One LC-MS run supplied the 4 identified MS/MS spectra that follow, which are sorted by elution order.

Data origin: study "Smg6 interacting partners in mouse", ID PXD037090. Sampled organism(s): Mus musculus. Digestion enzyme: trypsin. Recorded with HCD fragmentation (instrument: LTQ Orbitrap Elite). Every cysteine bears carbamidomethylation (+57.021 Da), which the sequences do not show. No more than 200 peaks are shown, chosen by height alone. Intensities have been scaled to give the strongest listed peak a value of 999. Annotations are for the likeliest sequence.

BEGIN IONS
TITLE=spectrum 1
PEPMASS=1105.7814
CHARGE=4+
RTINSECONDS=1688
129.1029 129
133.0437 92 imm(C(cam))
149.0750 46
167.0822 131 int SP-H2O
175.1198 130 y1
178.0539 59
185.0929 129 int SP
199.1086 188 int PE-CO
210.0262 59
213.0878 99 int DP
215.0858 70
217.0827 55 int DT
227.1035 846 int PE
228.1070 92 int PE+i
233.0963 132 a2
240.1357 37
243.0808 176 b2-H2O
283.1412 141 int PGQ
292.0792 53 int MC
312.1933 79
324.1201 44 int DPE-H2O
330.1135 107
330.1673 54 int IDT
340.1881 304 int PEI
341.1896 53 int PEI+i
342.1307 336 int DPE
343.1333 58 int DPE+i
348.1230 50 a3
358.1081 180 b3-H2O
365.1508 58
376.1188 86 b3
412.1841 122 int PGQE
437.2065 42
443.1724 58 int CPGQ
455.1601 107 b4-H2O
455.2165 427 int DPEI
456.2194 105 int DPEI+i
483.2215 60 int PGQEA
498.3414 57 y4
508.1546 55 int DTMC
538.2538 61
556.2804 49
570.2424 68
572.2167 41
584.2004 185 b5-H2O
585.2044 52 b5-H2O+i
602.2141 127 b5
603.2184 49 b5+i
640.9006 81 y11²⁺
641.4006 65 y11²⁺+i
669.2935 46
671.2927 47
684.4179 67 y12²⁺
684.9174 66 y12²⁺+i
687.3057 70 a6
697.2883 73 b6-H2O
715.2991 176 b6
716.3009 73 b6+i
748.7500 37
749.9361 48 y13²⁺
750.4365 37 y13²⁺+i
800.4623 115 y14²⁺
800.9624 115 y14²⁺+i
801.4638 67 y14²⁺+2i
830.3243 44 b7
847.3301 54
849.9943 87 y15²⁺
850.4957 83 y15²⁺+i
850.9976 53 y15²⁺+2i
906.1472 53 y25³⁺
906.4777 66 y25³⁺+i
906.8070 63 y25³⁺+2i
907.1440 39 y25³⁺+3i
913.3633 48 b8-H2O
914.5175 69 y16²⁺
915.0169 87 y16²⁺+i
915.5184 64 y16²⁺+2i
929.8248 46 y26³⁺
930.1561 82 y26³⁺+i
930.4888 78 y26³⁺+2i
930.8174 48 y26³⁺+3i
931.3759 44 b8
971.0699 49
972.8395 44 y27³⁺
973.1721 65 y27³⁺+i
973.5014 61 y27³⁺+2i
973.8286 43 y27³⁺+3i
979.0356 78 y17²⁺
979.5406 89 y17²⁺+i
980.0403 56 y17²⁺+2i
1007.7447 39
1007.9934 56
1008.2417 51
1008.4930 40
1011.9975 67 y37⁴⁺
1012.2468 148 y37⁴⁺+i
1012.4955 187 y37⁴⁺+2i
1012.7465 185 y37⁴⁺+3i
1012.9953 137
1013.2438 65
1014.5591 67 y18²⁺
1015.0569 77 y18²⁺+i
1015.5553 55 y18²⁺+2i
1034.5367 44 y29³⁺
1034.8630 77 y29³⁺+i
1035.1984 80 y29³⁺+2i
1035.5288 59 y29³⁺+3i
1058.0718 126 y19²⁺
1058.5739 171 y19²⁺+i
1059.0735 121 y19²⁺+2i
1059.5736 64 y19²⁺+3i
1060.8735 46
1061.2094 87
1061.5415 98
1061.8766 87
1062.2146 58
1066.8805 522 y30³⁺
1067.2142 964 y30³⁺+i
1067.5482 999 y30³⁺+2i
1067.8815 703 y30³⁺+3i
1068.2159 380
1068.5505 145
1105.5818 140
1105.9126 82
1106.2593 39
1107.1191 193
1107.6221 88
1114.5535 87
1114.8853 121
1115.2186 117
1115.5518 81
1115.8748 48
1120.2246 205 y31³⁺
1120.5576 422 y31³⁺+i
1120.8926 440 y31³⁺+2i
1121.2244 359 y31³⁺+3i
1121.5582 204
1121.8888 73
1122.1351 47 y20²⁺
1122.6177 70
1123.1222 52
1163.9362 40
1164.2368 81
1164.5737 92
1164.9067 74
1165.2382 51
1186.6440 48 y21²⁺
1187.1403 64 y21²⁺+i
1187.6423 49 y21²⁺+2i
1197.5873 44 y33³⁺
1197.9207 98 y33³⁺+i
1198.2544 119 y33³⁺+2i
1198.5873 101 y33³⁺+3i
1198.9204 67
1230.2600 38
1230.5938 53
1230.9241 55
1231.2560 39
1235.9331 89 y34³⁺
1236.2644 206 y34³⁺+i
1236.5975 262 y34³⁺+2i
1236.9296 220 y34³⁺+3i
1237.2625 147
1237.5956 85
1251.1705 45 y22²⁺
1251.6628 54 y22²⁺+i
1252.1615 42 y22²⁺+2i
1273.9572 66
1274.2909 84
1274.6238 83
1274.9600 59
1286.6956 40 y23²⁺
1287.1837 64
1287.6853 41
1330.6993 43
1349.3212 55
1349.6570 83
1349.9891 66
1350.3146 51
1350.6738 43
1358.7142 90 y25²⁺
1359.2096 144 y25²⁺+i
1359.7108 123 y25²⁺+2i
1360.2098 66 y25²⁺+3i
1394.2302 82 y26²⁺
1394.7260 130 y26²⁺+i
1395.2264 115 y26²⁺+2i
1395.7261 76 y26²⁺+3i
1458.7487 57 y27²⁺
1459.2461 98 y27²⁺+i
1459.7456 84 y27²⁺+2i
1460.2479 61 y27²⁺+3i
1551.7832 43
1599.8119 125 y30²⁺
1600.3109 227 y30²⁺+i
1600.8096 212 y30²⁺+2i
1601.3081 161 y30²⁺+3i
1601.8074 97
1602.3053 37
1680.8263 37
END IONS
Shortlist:
  EMDPEIDTMCPGQEAGSAEEKSAEEVTMSPAITIMRPILR, probability 0.90
Elemental formula: C183H303N49O67S5
Mass error: +12.5 ppm
Protein match: Inositol 1,4,5-trisphosphate-gated calcium channel ITPR2 (Itpr2, Q9Z329)
Residues: 1884-1923
Measured neutral mass: 4419.096 Da

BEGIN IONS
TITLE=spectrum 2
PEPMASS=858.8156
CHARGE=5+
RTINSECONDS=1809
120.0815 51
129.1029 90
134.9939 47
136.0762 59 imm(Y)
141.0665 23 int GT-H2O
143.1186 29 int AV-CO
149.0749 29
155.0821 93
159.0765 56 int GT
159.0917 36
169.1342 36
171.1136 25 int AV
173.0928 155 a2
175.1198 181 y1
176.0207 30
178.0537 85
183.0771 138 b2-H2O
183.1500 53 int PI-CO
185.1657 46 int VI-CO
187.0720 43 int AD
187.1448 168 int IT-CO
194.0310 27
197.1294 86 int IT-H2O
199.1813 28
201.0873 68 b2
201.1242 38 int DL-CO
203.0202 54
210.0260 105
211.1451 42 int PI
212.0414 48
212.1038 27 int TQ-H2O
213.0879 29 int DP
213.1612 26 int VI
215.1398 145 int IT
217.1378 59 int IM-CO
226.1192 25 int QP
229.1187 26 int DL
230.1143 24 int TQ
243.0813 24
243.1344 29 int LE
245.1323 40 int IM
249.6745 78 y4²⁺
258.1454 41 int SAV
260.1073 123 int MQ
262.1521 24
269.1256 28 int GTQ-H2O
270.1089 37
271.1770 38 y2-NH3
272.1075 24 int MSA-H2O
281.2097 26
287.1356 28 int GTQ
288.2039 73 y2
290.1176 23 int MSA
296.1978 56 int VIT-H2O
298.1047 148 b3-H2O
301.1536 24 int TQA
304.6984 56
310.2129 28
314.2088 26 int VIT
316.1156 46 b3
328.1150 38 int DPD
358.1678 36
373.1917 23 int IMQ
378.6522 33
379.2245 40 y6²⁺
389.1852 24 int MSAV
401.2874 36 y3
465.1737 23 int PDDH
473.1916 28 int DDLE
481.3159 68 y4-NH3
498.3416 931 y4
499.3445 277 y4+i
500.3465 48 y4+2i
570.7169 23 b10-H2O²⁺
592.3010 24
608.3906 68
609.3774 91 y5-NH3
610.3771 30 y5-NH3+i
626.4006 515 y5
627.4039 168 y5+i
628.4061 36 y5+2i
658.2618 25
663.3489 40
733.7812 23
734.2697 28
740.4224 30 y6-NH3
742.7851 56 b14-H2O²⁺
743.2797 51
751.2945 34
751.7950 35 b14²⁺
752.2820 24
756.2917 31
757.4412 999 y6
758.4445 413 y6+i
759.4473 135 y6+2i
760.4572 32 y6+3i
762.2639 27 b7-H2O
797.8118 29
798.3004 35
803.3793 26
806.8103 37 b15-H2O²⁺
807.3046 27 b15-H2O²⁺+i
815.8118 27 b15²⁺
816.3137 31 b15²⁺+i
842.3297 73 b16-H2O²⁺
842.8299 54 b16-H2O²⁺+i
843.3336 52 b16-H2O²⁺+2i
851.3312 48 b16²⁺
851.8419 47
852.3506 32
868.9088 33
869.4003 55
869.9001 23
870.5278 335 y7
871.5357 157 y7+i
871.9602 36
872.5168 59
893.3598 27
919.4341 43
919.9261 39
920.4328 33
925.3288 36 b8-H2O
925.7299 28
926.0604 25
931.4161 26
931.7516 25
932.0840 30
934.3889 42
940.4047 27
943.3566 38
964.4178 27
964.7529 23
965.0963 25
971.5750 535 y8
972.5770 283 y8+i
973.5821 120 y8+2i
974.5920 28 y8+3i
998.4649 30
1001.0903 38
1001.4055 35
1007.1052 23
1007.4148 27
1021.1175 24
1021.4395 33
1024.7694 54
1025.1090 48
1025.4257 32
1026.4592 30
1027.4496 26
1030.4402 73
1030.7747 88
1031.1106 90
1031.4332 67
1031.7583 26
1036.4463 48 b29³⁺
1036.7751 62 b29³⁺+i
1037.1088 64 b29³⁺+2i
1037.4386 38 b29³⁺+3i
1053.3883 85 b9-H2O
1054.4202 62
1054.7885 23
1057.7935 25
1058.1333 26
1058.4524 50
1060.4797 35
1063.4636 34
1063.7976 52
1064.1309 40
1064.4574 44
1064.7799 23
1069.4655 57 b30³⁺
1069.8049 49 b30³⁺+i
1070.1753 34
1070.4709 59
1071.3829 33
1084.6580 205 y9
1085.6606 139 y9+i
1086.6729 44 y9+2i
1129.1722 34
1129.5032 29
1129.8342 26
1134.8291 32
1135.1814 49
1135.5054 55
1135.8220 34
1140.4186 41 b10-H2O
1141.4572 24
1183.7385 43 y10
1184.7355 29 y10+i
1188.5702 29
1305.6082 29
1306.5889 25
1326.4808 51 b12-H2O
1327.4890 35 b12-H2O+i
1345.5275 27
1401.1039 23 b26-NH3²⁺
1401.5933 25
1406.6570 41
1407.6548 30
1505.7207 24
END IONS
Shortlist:
  EADPDDHYQSGEGTQATTDKAKDDLEMSAVITIMQPILR, probability 0.90
Elemental formula: C180H289N49O68S2
Mass error: +7.3 ppm
Protein match: Inositol 1,4,5-trisphosphate-gated calcium channel ITPR1 (Itpr1, P11881)
Residues: 1932-1970
Measured neutral mass: 4289.042 Da

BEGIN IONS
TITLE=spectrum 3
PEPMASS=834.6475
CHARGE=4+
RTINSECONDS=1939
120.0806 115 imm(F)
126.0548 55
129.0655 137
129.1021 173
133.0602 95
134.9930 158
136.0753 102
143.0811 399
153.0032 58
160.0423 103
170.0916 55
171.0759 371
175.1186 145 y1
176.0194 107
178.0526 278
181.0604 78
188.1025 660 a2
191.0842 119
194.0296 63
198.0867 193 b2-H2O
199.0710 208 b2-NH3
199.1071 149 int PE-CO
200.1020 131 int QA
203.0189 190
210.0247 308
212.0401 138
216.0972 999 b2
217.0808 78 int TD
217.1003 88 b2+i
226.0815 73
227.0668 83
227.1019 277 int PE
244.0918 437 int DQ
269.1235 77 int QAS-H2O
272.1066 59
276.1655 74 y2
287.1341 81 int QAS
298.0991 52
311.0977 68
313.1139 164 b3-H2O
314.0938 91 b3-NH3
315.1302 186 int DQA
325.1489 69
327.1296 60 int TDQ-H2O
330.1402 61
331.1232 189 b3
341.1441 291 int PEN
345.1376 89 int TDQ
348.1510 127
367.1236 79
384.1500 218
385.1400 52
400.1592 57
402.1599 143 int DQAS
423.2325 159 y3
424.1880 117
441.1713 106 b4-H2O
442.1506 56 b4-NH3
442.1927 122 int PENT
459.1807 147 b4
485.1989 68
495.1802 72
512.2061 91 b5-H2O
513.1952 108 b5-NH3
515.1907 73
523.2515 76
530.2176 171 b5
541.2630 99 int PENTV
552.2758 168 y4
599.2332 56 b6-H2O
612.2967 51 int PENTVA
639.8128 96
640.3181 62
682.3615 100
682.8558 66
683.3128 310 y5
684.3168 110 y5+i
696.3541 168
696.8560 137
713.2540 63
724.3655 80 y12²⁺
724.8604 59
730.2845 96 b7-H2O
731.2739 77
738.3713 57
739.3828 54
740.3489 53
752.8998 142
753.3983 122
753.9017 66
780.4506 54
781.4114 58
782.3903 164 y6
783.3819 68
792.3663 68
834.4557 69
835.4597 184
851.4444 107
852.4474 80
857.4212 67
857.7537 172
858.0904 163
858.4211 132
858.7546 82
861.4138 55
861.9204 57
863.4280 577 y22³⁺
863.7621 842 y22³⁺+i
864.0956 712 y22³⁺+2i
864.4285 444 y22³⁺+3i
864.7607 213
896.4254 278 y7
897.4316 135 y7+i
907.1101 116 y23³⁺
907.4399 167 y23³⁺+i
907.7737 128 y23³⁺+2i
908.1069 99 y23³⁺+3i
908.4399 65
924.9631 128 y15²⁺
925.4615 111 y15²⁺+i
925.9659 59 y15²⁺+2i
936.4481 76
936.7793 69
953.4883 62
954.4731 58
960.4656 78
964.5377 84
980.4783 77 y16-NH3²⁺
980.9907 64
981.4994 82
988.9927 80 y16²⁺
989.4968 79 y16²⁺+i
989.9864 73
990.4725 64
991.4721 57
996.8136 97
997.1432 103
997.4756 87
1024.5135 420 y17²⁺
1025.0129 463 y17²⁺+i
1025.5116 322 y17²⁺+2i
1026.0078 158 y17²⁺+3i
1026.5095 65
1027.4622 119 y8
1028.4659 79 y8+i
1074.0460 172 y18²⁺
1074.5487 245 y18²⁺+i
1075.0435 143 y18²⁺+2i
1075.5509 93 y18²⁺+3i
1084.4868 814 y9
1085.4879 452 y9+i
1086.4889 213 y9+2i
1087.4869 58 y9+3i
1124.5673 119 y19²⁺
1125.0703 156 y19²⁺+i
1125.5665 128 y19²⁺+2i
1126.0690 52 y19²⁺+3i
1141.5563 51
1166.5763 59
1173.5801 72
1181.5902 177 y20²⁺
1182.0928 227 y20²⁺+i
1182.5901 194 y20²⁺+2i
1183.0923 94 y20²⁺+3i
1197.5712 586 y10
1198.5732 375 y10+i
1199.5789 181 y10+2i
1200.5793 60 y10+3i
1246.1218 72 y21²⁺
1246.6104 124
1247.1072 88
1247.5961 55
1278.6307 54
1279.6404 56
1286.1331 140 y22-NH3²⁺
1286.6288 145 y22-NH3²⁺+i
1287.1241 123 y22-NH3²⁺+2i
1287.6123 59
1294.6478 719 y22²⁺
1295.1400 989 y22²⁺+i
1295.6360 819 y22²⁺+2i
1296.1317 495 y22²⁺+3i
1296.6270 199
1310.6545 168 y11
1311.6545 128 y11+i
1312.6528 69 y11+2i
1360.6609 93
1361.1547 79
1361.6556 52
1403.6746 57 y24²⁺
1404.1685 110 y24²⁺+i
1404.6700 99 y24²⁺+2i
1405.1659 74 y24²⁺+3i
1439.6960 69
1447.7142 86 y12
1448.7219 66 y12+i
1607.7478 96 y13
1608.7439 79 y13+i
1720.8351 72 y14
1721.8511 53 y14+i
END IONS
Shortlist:
  NTDQASMPENTVAQKLCHLLGMNVMEFTR, probability 0.99
Elemental formula: C139H227N41O46S4
Mass error: +1.3 ppm
Protein match: Myosin-10 (Myh10, Q61879)
Residues: 366-394
Measured neutral mass: 3334.561 Da

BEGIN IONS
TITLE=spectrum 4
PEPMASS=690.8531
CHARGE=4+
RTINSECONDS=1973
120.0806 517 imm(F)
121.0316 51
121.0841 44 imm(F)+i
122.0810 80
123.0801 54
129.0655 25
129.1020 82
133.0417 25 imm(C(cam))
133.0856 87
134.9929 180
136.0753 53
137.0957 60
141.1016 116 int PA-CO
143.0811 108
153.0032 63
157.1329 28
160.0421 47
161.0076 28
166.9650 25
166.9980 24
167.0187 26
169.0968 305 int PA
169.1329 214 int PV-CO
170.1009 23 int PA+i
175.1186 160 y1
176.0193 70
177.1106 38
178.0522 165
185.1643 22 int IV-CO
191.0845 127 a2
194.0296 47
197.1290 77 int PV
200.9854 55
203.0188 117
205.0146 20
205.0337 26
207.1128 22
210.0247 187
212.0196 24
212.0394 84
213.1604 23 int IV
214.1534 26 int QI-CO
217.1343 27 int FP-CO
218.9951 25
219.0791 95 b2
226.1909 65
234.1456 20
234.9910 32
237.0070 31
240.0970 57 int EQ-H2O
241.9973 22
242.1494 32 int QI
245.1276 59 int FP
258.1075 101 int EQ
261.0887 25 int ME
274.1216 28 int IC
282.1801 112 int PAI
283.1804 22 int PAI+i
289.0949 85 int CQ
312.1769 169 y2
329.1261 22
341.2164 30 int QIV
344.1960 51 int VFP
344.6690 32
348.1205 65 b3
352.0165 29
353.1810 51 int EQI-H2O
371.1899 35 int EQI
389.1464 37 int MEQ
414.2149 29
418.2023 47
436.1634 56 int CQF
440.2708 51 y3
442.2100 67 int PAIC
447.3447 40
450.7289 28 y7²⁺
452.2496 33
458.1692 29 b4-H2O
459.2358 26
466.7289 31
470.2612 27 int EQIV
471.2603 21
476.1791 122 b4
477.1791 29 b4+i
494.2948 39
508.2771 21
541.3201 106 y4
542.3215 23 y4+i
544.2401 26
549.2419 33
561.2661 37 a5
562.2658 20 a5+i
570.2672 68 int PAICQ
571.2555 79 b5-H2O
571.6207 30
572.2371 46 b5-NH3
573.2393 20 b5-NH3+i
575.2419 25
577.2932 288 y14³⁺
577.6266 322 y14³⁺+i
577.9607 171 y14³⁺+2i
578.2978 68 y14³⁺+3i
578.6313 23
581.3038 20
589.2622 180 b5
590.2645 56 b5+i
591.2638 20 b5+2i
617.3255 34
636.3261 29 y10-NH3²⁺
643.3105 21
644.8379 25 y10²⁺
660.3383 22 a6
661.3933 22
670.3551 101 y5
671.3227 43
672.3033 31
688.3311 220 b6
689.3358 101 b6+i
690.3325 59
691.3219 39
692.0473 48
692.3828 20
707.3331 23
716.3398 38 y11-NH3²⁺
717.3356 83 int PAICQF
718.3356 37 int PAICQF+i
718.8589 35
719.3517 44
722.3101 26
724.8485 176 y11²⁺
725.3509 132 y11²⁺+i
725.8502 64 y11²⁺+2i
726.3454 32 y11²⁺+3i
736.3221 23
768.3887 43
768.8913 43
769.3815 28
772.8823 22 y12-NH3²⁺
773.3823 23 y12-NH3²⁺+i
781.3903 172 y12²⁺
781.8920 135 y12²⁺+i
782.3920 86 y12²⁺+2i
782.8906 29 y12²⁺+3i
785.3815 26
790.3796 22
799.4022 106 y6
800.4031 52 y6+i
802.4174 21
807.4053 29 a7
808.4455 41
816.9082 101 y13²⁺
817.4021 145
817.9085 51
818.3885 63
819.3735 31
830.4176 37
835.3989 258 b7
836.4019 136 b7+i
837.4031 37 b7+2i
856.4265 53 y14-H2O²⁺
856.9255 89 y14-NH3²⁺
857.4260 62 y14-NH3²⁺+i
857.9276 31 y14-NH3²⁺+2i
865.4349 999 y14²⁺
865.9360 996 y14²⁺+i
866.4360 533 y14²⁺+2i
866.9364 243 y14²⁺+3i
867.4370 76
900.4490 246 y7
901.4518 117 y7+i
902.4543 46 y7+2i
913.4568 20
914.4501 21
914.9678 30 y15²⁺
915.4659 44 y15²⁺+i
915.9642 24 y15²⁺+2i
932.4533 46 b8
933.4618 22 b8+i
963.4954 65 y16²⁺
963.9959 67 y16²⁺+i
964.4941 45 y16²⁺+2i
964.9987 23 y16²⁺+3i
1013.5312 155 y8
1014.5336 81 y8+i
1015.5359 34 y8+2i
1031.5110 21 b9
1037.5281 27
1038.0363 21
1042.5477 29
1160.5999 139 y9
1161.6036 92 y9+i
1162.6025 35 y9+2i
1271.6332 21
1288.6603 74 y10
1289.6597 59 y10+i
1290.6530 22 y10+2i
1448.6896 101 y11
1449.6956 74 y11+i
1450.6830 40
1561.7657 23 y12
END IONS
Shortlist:
  SMEQIVFPVPAICQFLTEETKHR, probability 0.99
Elemental formula: C123H194N32O36S2
Mass error: +2.1 ppm
Protein match: Inositol 1,4,5-trisphosphate-gated calcium channel ITPR3 (Itpr3, P70227)
Residues: 2131-2153
Measured neutral mass: 2759.383 Da